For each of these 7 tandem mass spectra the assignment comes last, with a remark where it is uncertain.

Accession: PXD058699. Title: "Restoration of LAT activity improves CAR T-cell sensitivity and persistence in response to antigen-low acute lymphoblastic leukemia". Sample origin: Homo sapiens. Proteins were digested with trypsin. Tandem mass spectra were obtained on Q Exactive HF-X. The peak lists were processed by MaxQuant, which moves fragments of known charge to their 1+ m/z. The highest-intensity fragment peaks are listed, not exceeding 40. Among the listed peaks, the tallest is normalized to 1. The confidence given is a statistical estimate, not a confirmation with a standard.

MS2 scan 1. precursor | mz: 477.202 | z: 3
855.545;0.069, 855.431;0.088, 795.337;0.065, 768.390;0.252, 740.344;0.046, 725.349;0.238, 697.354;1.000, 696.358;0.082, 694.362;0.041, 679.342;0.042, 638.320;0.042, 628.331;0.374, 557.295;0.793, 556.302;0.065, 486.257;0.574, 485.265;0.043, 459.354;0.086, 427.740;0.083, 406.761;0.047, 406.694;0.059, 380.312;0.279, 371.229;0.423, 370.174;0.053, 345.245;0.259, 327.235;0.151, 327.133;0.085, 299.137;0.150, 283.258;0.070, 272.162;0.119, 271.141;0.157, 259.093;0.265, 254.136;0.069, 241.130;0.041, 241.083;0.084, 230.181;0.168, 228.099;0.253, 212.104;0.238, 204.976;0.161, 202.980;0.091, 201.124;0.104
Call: FS[+79.9663]TTTSSS[+79.9663]GR[+6.0201]AR[+6.0201] 20%; alternatively FST[+79.9663]TTSSS[+79.9663]GR[+6.0201]AR[+6.0201] 10%; alternatively FS[+79.9663]TTTSS[+79.9663]SGR[+6.0201]AR[+6.0201] 10%; alternatively FSTT[+79.9663]TSSS[+79.9663]GR[+6.0201]AR[+6.0201] 10%
Observed mass: 1428.584 Da
Peak assignments for the first candidate: y7++ = 406.69; y5 = 638.32; y6 = 725.35; y7-NH3 = 795.34

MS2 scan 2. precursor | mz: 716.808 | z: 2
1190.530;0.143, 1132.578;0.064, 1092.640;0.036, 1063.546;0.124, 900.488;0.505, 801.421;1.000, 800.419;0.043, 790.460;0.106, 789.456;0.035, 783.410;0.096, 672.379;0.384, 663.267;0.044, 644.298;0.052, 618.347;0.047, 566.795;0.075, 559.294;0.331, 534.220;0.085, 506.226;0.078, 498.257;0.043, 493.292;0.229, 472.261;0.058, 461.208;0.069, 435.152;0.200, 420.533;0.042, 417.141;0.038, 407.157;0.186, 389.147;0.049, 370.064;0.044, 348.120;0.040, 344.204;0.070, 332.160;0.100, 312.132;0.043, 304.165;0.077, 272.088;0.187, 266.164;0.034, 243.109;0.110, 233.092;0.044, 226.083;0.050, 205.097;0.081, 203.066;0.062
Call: SDS[+79.9663]YVELSQYR[+6.0201] 95%
Calculated monoisotopic mass: 1431.6015 Da; Bond coverage: 8 of 10; Observed mass: 1431.601 Da
Peak assignments: b2 = 203.07; b3-H3PO4 = 272.09; y2 = 344.20; b3 = 370.06; b4-H3PO4 = 435.15; y3 = 472.26; b5-H3PO4 = 534.22; y4 = 559.29; y9-H3PO4++ = 566.80; b6-H3PO4 = 663.27; y5 = 672.38; y6-H2O = 783.41; y6 = 801.42; y7 = 900.49; y8 = 1063.55; y9-H3PO4 = 1132.58

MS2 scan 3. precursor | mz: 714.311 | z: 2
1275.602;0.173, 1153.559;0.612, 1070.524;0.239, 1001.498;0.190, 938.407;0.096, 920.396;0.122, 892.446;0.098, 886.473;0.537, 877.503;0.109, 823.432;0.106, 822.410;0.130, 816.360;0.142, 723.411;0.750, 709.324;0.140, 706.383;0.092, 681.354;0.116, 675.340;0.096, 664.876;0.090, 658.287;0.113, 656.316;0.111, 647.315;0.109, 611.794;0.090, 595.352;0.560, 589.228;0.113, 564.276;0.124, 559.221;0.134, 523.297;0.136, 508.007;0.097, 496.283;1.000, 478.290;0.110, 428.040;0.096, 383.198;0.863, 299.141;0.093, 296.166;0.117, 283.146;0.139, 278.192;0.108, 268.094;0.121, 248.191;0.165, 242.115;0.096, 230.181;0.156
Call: ASTS[+79.9663]DYQVISDR[+6.0201] 75%; alternatively AS[+79.9663]TSDYQVISDR[+6.0201] 15%; alternatively AST[+79.9663]SDYQVISDR[+6.0201] 10%
Observed mass: 1426.607 Da
Peak assignments for the first candidate: b3-H2O = 242.12; y2 = 296.17; y3 = 383.20; y4 = 496.28; y5 = 595.35; y6-NH3 = 706.38; y6 = 723.41; y7 = 886.47; y8 = 1001.50; y9-H3PO4 = 1070.52

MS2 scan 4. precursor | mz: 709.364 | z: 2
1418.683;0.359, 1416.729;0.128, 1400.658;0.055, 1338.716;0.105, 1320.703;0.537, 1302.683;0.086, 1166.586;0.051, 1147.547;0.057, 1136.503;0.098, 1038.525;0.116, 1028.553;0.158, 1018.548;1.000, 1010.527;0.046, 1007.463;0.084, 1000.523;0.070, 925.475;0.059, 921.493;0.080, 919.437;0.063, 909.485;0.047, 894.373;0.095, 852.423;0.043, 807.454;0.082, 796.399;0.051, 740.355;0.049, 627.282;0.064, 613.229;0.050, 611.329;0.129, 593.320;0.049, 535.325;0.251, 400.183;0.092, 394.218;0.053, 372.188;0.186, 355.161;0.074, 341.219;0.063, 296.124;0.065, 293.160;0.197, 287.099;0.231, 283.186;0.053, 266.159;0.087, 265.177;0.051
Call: GGGDLPNSQEALQK[+4.0251] 90%
Calculated monoisotopic mass: 1416.7147 Da; Bond coverage: 4 of 13; Observed mass: 1416.713 Da
Peak assignments: b4 = 287.10; a5 = 372.19; b5 = 400.18; int PNSQEA = 627.28; y7 = 807.45; y8 = 921.49; y9 = 1018.55

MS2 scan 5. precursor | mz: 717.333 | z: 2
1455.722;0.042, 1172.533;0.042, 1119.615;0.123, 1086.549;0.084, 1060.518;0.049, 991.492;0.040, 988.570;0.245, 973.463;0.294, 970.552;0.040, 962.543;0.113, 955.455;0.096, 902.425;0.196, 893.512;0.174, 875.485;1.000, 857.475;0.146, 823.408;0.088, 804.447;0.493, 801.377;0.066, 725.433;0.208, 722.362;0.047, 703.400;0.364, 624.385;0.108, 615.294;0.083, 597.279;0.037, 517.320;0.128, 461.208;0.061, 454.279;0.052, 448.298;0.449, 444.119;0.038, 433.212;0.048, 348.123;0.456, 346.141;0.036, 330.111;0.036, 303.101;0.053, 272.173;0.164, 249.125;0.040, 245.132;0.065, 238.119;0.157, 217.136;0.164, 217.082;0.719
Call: SEMIATWS[+79.9663]PAVR[+6.0201] 99%
Calculated monoisotopic mass: 1432.6517 Da; Bond coverage: 7 of 11; Observed mass: 1432.651 Da
Peak assignments: b2 = 217.08; int MI-CO = 217.14; int MI = 245.13; b3-H2O = 330.11; b3 = 348.12; a4 = 433.21; y4 = 448.30; b4 = 461.21; y5-H3PO4 = 517.32; y5 = 615.29; y6-H3PO4 = 703.40; y6 = 801.38; y7-H3PO4 = 804.45; y8-H3PO4 = 875.49; y7 = 902.43; y8-H2O = 955.46; y8 = 973.46; y9-H3PO4 = 988.57; y9 = 1086.55; y10-H3PO4 = 1119.62

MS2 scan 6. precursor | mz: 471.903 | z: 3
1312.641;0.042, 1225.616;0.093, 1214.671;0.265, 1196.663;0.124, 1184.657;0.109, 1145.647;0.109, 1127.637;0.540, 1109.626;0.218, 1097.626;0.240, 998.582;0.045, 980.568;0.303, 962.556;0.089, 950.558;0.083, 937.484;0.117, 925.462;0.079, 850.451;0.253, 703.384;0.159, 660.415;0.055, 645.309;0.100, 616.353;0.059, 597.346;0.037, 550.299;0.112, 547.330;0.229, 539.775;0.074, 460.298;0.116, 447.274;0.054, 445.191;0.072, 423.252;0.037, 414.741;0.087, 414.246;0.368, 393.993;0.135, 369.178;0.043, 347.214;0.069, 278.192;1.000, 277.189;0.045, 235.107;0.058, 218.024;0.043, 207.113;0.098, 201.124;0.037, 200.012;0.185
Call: TSFSLSR[+6.0201]PSS[+79.9663]PR[+6.0201] 95%
Calculated monoisotopic mass: 1412.6852 Da; Bond coverage: 5 of 11; Observed mass: 1412.687 Da
Peak assignments: int SL = 201.12; int SF-CO = 207.11; int SF = 235.11; y2 = 278.19; y3-H3PO4 = 347.21; y3 = 445.19; y8-H3PO4++ = 447.27; int LSR[+6.0201]P = 460.30; y9++ = 539.78; y9-H3PO4 = 980.57; y10-H3PO4 = 1127.64; y11-H3PO4 = 1214.67; y10 = 1225.62; y11 = 1312.64

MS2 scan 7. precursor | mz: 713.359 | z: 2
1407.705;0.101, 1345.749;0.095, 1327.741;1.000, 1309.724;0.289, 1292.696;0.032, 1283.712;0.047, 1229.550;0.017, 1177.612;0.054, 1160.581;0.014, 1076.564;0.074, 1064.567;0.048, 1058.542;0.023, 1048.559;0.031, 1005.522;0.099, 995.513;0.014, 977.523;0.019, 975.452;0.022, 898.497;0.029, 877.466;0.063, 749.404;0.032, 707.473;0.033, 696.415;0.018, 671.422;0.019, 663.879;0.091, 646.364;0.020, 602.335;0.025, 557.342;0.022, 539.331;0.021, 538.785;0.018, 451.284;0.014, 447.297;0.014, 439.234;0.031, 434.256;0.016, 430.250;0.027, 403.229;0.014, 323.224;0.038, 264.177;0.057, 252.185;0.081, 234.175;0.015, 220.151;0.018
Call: R[+6.0201]TPS[+79.9663]ATFQQATK[+4.0251] 80%; alternatively R[+6.0201]T[+79.9663]PSATFQQATK[+4.0251] 10%; alternatively R[+6.0201]TPSAT[+79.9663]FQQATK[+4.0251] 5%
Observed mass: 1424.703 Da
Peak assignments for the first candidate: y2-H2O = 234.18; y2 = 252.19; b2 = 264.18; y3 = 323.22; b4-H3PO4 = 430.25; y4-NH3 = 434.26; b8-H3PO4++ = 439.23; y4 = 451.28; b10-H3PO4++ = 538.79; b6-H3PO4 = 602.34; b7-H3PO4 = 749.40; b8-H3PO4 = 877.47; y8 = 898.50; b8 = 975.45; b9-H3PO4 = 1005.52; y10-H3PO4 = 1064.57; b10-H3PO4 = 1076.56; b11-H3PO4 = 1177.61